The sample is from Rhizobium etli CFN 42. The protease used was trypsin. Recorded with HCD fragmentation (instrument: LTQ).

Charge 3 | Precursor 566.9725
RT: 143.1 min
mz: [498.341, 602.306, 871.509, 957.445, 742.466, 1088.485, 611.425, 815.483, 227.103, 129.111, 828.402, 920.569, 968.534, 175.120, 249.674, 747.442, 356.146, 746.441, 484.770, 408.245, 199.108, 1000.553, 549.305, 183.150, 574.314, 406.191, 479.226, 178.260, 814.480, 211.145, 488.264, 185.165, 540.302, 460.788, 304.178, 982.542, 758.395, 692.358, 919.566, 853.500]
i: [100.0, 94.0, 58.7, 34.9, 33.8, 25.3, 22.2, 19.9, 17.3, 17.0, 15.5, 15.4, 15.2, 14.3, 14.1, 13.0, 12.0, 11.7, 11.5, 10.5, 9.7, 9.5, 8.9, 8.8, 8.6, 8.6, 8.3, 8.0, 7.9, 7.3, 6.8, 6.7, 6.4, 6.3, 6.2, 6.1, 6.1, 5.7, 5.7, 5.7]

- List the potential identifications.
  RFPSNPEEMLPILR
Conf.: firm
Other candidates: none

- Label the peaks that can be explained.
  * 175.120 = y1
* 183.150 = internal LP-CO
* 199.108 = internal PE-CO
* 211.145 = internal LP
* 227.103 = internal PE
* 249.674 = y4(2+)
* 304.178 = b2
* 356.146 = internal PEE
* 406.191 = b7-NH3(2+)
* 479.226 = b8(2+)
* 488.264 = b4
* 498.341 = y4
* 540.302 = y9-H2O(2+)
* 549.305 = y9(2+)
* 574.314 = a5
* 602.306 = b5
* 611.425 = y5
* 742.466 = y6
* 828.402 = b7
* 853.500 = y7-H2O
* 871.509 = y7
* 957.445 = b8
* 982.542 = y8-H2O
* 1000.553 = y8
* 1088.485 = b9

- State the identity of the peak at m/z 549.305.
  The peak at m/z 549.305 comes from y9(2+), that is, the last 9 residues (PEEMLPILR), charge 2+.